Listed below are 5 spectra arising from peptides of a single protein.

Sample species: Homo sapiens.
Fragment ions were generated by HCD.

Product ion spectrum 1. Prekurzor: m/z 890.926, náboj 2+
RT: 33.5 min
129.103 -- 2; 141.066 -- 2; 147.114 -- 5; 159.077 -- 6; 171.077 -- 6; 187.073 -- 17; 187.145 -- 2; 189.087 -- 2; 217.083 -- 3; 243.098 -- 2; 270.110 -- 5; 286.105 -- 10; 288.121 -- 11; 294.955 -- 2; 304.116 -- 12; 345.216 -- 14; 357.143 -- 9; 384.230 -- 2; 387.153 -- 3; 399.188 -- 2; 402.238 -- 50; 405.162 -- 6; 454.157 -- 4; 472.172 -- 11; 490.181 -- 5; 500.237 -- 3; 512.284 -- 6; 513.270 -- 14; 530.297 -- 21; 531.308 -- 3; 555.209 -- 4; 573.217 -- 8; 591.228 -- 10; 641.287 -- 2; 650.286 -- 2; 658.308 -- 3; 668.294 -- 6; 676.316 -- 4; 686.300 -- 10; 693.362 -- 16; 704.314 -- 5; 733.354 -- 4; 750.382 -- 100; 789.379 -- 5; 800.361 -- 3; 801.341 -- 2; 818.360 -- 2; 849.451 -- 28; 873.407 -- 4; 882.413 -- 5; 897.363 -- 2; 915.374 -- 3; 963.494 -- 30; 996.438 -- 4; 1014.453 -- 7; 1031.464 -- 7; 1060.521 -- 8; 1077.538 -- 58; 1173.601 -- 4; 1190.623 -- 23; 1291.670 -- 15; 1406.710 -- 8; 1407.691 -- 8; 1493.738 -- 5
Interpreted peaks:
750.38 → y7
1077.54 → y10
402.24 → y4
963.49 → y9
849.45 → y8
1190.62 → y11
530.30 → y5
187.07 → b2
693.36 → y6
1291.67 → y12
513.27 → y5-NH3
345.22 → y3
304.12 → internal TSD
472.17 → b5-H2O
288.12 → b3
591.23 → b6
286.11 → internal TSD-H2O
686.30 → b7-H2O
357.14 → b4-H2O
573.22 → b6-H2O
1060.52 → y10-NH3
1406.71 → y13
1031.46 → b10
1014.45 → b10-NH3
159.08 → a2
171.08 → internal TS-H2O
405.16 → internal TSDT
512.28 → y5-H2O
789.38 → y15-NH3++
1493.74 → y14
147.11 → y1
270.11 → b3-H2O
490.18 → b5
704.31 → b7
882.41 → precursor-NH3++
733.35 → y7-NH3
1173.60 → y11-NH3
676.32 → a7
915.37 → b9-NH3
217.08 → internal DT
129.10 → y1-H2O
818.36 → b8
189.09 → internal TS
384.23 → y4-H2O
Proposed peptide: GETSDTLNNVGYQGPTK (confidence 99%)

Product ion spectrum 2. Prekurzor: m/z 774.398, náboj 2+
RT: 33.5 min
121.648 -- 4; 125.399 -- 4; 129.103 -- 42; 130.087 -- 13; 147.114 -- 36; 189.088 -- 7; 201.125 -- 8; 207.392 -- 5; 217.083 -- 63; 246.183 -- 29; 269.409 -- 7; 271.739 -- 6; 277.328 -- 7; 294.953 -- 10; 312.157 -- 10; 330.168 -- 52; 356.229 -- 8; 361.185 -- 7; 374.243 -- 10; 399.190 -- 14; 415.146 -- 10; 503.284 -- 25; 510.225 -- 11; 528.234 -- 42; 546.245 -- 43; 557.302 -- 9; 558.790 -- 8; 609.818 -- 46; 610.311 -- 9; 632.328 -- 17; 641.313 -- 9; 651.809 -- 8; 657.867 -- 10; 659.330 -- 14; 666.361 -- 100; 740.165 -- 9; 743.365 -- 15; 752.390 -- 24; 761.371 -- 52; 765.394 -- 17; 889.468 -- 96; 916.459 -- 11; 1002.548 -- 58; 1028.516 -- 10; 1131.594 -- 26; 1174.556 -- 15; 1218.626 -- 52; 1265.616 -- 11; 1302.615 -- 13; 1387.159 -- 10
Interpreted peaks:
666.36 → y11++
889.47 → y7
217.08 → b2
1002.55 → y8
1218.63 → y10
761.37 → y6
330.17 → b3
609.82 → y10++
546.25 → b5
528.23 → b5-H2O
129.10 → y1-H2O
147.11 → y1
246.18 → y2
1131.59 → y9
503.28 → y4
765.39 → precursor-H2O++
632.33 → y5
1174.56 → b10
743.37 → y6-H2O
659.33 → b6
399.19 → b4-H2O
1302.62 → b11
130.09 → y1-NH3
916.46 → b8
374.24 → y3
312.16 → b3-H2O
641.31 → b6-H2O
557.30 → y9-H2O++
651.81 → b11++
356.23 → y3-H2O
201.13 → internal LS
189.09 → a2
Proposed peptide: TDLSEIKEEEQVK (confidence 99%)

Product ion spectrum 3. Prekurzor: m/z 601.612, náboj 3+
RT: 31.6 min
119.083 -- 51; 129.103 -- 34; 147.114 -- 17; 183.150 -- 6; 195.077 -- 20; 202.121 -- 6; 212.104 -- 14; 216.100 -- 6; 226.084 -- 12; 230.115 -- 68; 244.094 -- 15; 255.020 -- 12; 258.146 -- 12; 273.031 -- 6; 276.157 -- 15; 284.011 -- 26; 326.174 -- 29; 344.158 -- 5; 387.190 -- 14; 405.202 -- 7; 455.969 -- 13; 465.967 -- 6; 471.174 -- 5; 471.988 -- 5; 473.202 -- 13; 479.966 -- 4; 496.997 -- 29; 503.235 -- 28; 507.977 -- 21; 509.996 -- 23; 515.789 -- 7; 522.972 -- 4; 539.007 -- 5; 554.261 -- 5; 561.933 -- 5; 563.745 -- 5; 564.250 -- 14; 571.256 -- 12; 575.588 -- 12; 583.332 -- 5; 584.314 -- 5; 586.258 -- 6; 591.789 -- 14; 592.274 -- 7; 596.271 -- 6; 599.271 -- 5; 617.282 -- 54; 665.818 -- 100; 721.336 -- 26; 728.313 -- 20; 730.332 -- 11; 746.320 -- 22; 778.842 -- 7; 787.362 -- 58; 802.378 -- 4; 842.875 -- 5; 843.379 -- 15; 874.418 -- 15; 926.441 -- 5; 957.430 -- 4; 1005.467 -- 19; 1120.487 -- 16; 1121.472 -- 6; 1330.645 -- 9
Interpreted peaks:
665.82 → y11++
230.12 → b2
787.36 → y13++
617.28 → y5
129.10 → y1-H2O
326.17 → internal PLD
503.24 → y8++
721.34 → y12-H2O++
746.32 → y6
728.31 → y6-H2O
1005.47 → y8
147.11 → y1
1120.49 → y9
874.42 → y7
244.09 → internal NE
276.16 → y2
387.19 → y3-H2O
212.10 → b2-H2O
473.20 → b4
258.15 → y2-H2O
226.08 → internal NE-H2O
778.84 → y13-NH3++
405.20 → y3
216.10 → internal NE-CO
202.12 → a2
842.88 → y14-NH3++
344.16 → b3
599.27 → y5-H2O
471.17 → internal EPDE
Proposed peptide: TQNEPLDMKEPDEEK (confidence 99%)

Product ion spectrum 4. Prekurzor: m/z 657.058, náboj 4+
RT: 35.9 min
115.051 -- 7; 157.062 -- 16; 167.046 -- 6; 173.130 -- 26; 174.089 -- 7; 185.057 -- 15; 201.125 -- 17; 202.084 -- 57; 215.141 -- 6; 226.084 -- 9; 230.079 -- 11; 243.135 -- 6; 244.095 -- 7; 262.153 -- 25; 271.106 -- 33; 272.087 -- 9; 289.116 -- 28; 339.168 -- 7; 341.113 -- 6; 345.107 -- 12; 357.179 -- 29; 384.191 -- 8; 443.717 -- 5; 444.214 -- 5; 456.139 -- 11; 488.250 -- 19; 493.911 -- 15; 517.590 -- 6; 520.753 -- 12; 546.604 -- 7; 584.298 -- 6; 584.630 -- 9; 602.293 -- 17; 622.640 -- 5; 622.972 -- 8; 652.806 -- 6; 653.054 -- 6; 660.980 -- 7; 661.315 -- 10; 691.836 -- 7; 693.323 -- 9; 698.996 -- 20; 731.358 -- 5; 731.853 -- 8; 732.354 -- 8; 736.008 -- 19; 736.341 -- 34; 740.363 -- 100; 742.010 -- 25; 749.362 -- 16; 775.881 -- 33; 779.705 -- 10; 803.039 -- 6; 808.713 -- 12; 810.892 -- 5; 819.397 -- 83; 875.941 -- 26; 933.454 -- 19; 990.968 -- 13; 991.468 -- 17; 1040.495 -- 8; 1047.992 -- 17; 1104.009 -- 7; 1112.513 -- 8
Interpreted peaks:
740.36 → y13++
819.40 → y15++
202.08 → b2
775.88 → y14++
271.11 → b3-H2O
357.18 → internal LEN
289.12 → b3
875.94 → y16++
173.13 → internal SL-CO
742.01 → y20+++
262.15 → y2
699.00 → y19+++
933.45 → y17++
488.25 → y4
201.13 → internal SL
602.29 → y5
991.47 → y18++ iso1
1047.99 → y19++
749.36 → y6
185.06 → b2-NH3
493.91 → y13+++
990.97 → y18++
345.11 → internal NDD
520.75 → y9++
808.71 → y22+++
230.08 → internal ND
779.71 → y21+++
661.32 → y18+++ iso1
272.09 → b3-NH3
226.08 → internal EN-H2O
584.63 → y16+++ iso1
1040.50 → y9
384.19 → b4-H2O
1112.51 → y20++
732.35 → y13-NH3++ iso1
731.85 → y13-NH3++
622.97 → y17+++ iso1
339.17 → internal LEN-H2O
174.09 → a2
660.98 → y18+++
691.84 → y12++
546.60 → y15+++
244.10 → internal EN
517.59 → y14+++
584.30 → y16+++
243.14 → internal LE
653.05 → precursor-NH3++++ iso1
652.81 → precursor-NH3++++
215.14 → internal LE-CO
622.64 → y17+++
443.72 → y7++
444.21 → internal NSLE
810.89 → y15-NH3++
731.36 → y6-H2O
Proposed peptide: SNSLENDDLSAPGREPGHFNPESR (confidence 99%)

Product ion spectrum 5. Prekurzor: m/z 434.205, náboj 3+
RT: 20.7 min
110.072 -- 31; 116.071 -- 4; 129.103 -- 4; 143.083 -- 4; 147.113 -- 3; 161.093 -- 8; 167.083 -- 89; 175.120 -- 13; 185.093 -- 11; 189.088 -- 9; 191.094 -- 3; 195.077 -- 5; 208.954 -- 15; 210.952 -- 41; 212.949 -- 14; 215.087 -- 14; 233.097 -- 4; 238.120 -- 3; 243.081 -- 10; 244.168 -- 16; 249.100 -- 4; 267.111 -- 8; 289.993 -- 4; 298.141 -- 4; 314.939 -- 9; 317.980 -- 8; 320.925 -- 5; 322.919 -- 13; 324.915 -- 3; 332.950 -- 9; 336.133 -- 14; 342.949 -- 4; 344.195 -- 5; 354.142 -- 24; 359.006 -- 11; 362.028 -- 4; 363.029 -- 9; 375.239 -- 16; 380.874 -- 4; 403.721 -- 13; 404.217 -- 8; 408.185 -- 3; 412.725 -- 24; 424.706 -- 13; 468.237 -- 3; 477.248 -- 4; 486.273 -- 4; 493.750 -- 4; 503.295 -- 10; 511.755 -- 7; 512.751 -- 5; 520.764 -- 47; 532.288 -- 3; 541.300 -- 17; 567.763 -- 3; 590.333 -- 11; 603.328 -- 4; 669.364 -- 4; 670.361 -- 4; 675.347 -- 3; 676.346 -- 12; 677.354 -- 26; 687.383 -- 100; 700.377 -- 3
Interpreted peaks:
687.38 → y6
520.76 → y9++
110.07 → H immonium
354.14 → internal SEH
412.73 → y7++
375.24 → y3
336.13 → internal SEH-H2O
175.12 → y1
403.72 → y7-H2O++
590.33 → y5
243.08 → b2-H2O
503.30 → y4
404.22 → y7-NH3++
511.76 → y9-H2O++
344.20 → y6++
670.36 → y6-NH3
486.27 → y4-NH3
477.25 → y8++
233.10 → a2
468.24 → y8-H2O++
Proposed peptide: EMSEHPSQTVR (confidence 99%)

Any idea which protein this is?
Leucine-rich repeat flightless-interacting protein 1 (LRRFIP1, Q32MZ4).

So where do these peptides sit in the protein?
GETSDTLNNVGYQGPTK (263-279), TQNEPLDMKEPDEEK (540-554), TDLSEIKEEEQVK (600-612), EMSEHPSQTVR (751-761), SNSLENDDLSAPGREPGHFNPESR (766-789).

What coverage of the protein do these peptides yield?
covered=80; length=808 residues; coverage=10%